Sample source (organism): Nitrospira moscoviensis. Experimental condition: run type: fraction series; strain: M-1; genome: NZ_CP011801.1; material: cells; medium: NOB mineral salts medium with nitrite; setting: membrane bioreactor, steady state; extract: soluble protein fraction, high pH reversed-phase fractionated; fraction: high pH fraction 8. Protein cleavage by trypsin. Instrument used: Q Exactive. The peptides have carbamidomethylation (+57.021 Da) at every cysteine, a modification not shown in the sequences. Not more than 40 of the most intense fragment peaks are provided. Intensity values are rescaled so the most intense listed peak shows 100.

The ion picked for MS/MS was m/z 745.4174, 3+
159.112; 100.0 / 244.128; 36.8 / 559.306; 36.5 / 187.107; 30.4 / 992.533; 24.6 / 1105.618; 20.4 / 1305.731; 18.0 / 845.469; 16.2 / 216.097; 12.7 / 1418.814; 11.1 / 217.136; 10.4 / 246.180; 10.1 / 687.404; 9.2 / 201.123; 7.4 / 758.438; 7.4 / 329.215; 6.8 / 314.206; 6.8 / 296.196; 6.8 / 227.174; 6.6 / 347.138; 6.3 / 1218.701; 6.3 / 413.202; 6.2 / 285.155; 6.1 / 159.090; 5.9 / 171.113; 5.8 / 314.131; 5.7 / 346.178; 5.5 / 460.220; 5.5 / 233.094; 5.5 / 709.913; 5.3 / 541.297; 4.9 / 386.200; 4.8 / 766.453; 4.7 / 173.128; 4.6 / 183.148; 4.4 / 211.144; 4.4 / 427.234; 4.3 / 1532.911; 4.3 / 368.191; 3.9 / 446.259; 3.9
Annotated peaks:
246.180: y2
559.306: y5
687.404: y6
758.438: y7
845.469: y8
992.533: y9
1105.618: y10
1218.701: y11
1305.731: y12
1418.814: y13
709.913: y13++
766.453: y14++
187.107: b2
244.128: b3
541.297: y5-H2O
159.112: a2
171.113: internal GL
173.128: internal LS-CO
201.123: internal LS
216.097: internal NT
227.174: internal LL
233.094: internal TM
285.155: internal GLN
296.196: internal LLS-H2O
314.131: internal PSE
314.206: internal LLS
346.178: internal TML
347.138: internal NTM
386.200: internal GLNT
413.202: internal PSEV
460.220: internal LNTM
Putative peptide: SVGLNTMLLSILFSAKPSEVK - 99%
Monoisotopic mass: 2233.2392 Da | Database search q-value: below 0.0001 | Source protein: DNA translocase FtsK 2 (ftsK, A0A0K2G7I9) | Position in protein: 455-475 | Organism: Nitrospira moscoviensis | Observed mass: 2233.230 Da